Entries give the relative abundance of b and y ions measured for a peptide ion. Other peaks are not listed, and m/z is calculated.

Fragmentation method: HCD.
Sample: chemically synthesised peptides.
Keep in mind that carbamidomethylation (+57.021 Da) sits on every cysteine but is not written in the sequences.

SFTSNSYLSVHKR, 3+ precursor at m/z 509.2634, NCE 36
175.119 48 y1
220.640 5 y3^2+
235.108 30 b2
303.214 19 y2
313.690 6 y5^2+
336.155 5 b3
370.232 7 y6^2+
440.273 37 y3
451.764 10 y7^2+
495.280 21 y8^2+
539.341 23 y4
552.301 13 y9^2+
595.817 16 y10^2+
626.373 100 y5
646.341 14 y11^2+
739.457 83 y6
902.521 38 y7
989.553 38 y8
1103.596 13 y9

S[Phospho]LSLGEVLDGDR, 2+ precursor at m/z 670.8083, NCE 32
175.119 28 y1
281.090 13 b2
347.167 23 y3
368.122 10 b3
462.194 18 y4
575.278 26 y5
674.347 33 y6
803.389 16 y7
860.411 100 y8
973.495 28 y9
1060.527 17 y10

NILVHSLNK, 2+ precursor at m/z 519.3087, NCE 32
147.113 10 y1
228.134 73 b2
261.156 11 y2
299.669 9 y5^2+
341.218 33 b3
349.203 5 y6^2+
374.240 7 y3
405.745 25 y7^2+
440.287 4 b4
461.272 29 y4
462.287 12 y8^2+
577.346 3 b5
598.331 54 y5
664.378 10 b6
697.399 52 y6
777.462 2 b7
810.483 100 y7
891.505 2 b8
923.567 2 y8

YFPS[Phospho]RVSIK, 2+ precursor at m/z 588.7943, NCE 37
147.113 100 y1
260.197 24 y2
311.139 49 b2
433.728 26 y7^2+
866.450 89 y7

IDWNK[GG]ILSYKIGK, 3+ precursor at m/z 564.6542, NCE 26
147.113 8 y1
204.134 6 y2
229.118 29 b2
317.218 5 y3
348.208 8 y6^2+
386.193 6 b5^2+
404.750 10 y7^2+
415.198 2 b3
442.735 8 b6^2+
445.313 4 y4
461.292 4 y8^2+
499.277 4 b7^2+
529.241 3 b4
542.793 2 b8^2+
582.361 8 y9^2+
608.377 10 y5
639.382 18 y10^2+
688.372 1 b10^2+
695.409 56 y6
732.422 87 y11^2+
771.378 20 b5
773.425 3 b12^2+
789.936 100 y12^2+
808.493 35 y7
884.462 25 b6
921.577 6 y8
997.547 2 b7

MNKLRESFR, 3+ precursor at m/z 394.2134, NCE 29
175.119 7 y1
246.091 1 b2
322.187 1 y2
347.685 3 y5^2+
404.227 14 y6^2+
409.219 4 y3
468.275 34 y7^2+
525.296 100 y8^2+
538.262 3 y4

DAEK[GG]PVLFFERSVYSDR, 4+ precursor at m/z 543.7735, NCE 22
175.119 2 y1
187.071 10 b2
270.624 2 y4^2+
279.630 2 b4^2+
316.114 4 b3
328.156 1 b5^2+
377.178 3 y3
377.690 7 b6^2+
386.856 2 y9^3+
434.232 10 b7^2+
435.879 14 y10^3+
441.725 2 y7^2+
473.574 7 y11^3+
506.246 12 y8^2+
507.766 4 b8^2+
538.947 10 y13^3+
540.241 8 y4
558.252 7 b4
579.781 63 y9^2+
619.660 9 y14^3+
653.315 100 y10^2+
655.305 2 b5
662.674 13 y15^3+
709.857 39 y11^2+
754.373 21 b6
759.391 5 y12^2+
767.388 1 b12^2+
807.917 10 y13^2+
867.457 13 b7
1014.525 1 b8

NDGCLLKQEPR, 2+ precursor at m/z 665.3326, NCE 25
175.119 3 y1
230.077 5 b2
272.172 74 y2
287.099 2 b3
401.214 11 y3
442.272 1 y7^2+
447.129 8 b4
522.287 5 y8^2+
529.273 18 y4
529.750 5 b9^2+
550.798 100 y9^2+
560.213 6 b5
608.311 9 y10^2+
657.368 21 y5
673.297 8 b6
770.452 16 y6
801.392 3 b7
883.536 13 y7
929.451 4 b8
1043.567 2 y8
1058.494 48 b9
1100.588 3 y9